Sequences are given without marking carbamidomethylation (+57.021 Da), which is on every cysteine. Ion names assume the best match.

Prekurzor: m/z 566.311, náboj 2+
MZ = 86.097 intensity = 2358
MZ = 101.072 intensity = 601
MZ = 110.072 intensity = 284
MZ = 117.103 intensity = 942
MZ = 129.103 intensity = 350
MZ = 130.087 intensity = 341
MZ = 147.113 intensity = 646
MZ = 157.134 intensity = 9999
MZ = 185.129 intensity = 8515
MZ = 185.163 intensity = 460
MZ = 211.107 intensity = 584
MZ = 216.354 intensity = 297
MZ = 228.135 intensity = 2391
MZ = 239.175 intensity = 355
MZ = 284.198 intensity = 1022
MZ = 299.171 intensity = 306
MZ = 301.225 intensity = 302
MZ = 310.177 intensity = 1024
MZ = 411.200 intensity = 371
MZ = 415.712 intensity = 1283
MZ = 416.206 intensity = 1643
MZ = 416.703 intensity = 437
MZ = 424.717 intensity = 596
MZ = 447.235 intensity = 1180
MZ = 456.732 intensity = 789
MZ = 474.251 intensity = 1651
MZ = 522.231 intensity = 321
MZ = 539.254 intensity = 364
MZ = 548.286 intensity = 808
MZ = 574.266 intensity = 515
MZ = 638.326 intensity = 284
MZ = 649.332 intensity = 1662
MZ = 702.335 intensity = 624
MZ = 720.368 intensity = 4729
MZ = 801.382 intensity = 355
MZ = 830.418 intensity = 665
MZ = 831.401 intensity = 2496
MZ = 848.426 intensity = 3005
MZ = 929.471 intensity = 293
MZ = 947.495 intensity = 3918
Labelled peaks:
86.097,imm. L/I
101.072,imm. Q
110.072,imm. H
129.103,y1-H2O
130.087,y1-NH3
147.113,y1
157.134,a2
185.129,b2
228.135,int. VQ
284.198,b3
299.171,int. VQA
310.177,y2
411.200,int. ATTH
415.712,y7-H2O(2+)
416.206,y7-NH3(2+)
424.717,y7(2+)
447.235,y3
474.251,y8(2+)
548.286,y4
649.332,y5
720.368,y6
830.418,y7-H2O
831.401,y7-NH3
848.426,y7
947.495,y8
Likeliest peptide: AIVQATTHYK
Estimated confidence: firm
Mods: none
Monoisotopic mass: 1130.6084 Da
Cleavages seen: 8 of 9
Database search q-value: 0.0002
Species: Ectocarpus siliculosus
Neutral mass: 1130.607 Da
Stretches of unproven order: A1-I2

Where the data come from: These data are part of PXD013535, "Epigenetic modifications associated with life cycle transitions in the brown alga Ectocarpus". This sample is of Ectocarpus siliculosus origin. The sample: strain: Ec32; material: histones from isolated nuclei; extract: acid-extracted histones, SDS-PAGE gel band, protease digest. Peptides were produced with trypsin as the protease. Acquired on Q Exactive HF-X with HCD.